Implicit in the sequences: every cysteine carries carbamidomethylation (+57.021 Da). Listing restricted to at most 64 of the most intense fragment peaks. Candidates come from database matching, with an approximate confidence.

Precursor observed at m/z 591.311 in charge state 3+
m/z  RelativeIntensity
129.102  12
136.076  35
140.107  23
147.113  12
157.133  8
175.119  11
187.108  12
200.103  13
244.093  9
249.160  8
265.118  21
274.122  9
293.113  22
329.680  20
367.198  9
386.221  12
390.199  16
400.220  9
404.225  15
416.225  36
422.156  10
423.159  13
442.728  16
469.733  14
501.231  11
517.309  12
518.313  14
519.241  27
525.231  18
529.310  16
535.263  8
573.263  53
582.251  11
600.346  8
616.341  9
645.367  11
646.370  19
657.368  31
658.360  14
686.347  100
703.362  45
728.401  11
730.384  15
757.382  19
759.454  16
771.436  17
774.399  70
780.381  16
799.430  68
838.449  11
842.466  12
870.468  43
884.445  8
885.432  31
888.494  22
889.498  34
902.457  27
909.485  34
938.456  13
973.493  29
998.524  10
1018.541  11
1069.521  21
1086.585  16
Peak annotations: 147.11 (y_1 +K) | 390.20 (y_3 +NE) | 519.24 (y_4 +E) | 703.36 (y_5 +K(prop)) | 774.40 (y_6 +A) | 902.46 (y_7 +Q) | 973.49 (y_8 +A) | 1086.59 (y_9 +L) | 573.26 (b_5) | 686.35 (b_6 +I) | 799.43 (b_7 +L) | 400.22 (b_7 2+) | 870.47 (b_8 +A) | 998.52 (b_9 +Q) | 129.10 (y_1-H2O) | 501.23 (y_4-H2O) | 884.45 (y_7-H2O) | 885.43 (y_7-NH3) | 442.73 (y_7-H2O 2+) | 771.44 (a_7) | 200.10 (int AQ) | 244.09 (int EN)
Top candidate: ASREEILAQAK(prop)ENEK (probable)
Mods: propionylation on K11 | Formula: C74H126N22O28 | Calculated mass: 1770.9112 Da | Explained intensity: 48% | Taxon: Homo sapiens | Observed mass: 1770.911 Da | Residues whose order the peaks leave open: A1-E5, N13-E14

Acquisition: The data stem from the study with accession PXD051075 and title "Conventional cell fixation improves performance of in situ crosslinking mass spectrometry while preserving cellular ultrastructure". The study's record names Escherichia coli and Homo sapiens. Conditions of this sample: strain: A549; material: cells; treatment: 4% formaldehyde fixation; dose: 1 mM labeling reagent; time: 30 min labeling; medium: Ham's F-12K with 10% FBS. Protease for the digest: trypsin. Which instrument and fragmentation? Orbitrap Eclipse and HCD.